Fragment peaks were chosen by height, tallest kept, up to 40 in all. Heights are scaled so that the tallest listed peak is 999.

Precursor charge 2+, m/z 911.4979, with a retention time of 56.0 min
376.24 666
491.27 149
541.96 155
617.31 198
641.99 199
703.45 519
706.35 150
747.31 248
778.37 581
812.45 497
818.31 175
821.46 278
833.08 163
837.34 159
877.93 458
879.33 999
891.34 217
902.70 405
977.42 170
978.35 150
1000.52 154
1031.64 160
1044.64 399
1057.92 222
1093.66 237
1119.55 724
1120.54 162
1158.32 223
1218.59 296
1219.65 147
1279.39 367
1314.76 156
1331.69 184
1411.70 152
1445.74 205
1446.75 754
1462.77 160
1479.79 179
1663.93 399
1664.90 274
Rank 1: [TMT6plex]-IC[Carbamidomethyl]C[Carbamidomethyl]DILDVLDK[TMT6plex]
Conf.: confident
Modifications: a TMT 6/10/11-plex tag on the N-terminus, carbamidomethylation on C2, carbamidomethylation on C3 and a TMT 6/10/11-plex tag on K11
Error: +1.7 ppm
Matched intensity: 46%
Bonds covered: 7 of 10
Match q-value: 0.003
Protein match: 14-3-3 protein epsilon (YWHAE, P62258)
Residues: 96-106
Protein's organism: Homo sapiens
Measured neutral mass: 1820.981 Da
Termini: one end was not made by the enzyme
Ions assigned:
376.24 666 y(1)
491.27 149 y(2)
541.96 155 ?
617.31 198 ?
641.99 199 ?
703.45 519 y(4)
706.35 150 ?
747.31 248 ?
778.37 581 b(4)
812.45 497 ?
818.31 175 ?
821.46 278 ?
833.08 163 ?
837.34 159 ?
877.93 458 ?
879.33 999 ?
891.34 217 b(5)
902.70 405 precursor-H2O^2
977.42 170 ?
978.35 150 ?
1000.52 154 ?
1031.64 160 ?
1044.64 399 y(7)
1057.92 222 ?
1093.66 237 ?
1119.55 724 b(7)
1120.54 162 b(7) iso1
1158.32 223 ?
1218.59 296 b(8)
1219.65 147 b(8) iso1
1279.39 367 ?
1314.76 156 ?
1331.69 184 b(9)
1411.70 152 ?
1445.74 205 ?
1446.75 754 b(10)
1462.77 160 y(10)-NH3
1479.79 179 y(10)
1663.93 399 ?
1664.90 274 ?

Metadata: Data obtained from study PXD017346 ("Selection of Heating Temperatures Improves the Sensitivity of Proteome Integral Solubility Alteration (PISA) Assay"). Taxon: Homo sapiens. The sample: material: cell line lysate. Digestion of the proteins employed trypsin. Mass spectrometer Orbitrap Fusion, fragmentation CID. Expect fragment mass errors of up to 0.5 m/z.